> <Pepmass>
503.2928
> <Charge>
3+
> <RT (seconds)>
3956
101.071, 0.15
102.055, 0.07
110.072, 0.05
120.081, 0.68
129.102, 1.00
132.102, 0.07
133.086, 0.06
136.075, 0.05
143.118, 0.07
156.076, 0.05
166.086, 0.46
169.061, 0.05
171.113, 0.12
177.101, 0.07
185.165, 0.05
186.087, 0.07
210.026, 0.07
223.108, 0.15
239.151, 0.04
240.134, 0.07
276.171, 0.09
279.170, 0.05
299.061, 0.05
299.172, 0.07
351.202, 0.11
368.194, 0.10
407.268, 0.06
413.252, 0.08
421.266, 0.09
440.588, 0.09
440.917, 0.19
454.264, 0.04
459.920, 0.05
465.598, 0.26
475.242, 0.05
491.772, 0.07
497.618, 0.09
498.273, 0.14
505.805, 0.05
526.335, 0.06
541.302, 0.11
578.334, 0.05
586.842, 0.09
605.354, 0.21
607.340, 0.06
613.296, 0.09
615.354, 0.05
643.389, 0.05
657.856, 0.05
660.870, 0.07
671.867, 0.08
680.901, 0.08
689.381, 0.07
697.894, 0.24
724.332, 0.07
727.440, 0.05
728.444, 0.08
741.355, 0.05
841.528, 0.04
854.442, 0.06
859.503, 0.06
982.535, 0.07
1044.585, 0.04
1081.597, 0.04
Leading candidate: LGQKVKLQDFKGF 99%
Modified residues: none
Theoretical neutral mass: 1506.8558 Da
Backbone bonds with an ion: 12 of 12
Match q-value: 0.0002
Neutral mass: 1506.857 Da
Order not fixed by the main ion series: none
Peak labels: {"y1": 166.086, "y2": 223.108, "y3": 351.202, "y4": 498.273, "y5": 613.296, "y6": 741.355, "y7": 854.442, "y8": 982.535, "y8^2": 491.772, "y9": 1081.597, "y9^2": 541.302, "y10^2": 605.354, "y12^2": 697.894, "y12^3": 465.598, "b2": 171.113, "b3": 299.172, "b5": 526.335, "b9^2": 505.805, "b11^2": 643.389, "y6-NH3": 724.332, "y11-NH3^2": 660.870, "y12-NH3^2": 689.381, "a2": 143.118, "p-NH3^3": 497.618, "internal GQ": 186.087, "internal FK": 276.171, "internal GQKV": 413.252, "imm. Q": 101.071, "imm. F": 120.081}

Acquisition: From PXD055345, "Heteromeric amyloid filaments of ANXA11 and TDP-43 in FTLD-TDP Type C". Organism of origin: Homo sapiens. Recorded for this sample: material: prefrontal cortex, sarkosyl-insoluble filament extract; clinical group: FTLD-TDP type C; extract: sarkosyl-insoluble, chymotrypsin digest; fraction: 3. Peptides were produced with chymotrypsin as the protease. Spectra were acquired by HCD fragmentation; the instrument was Q Exactive Plus.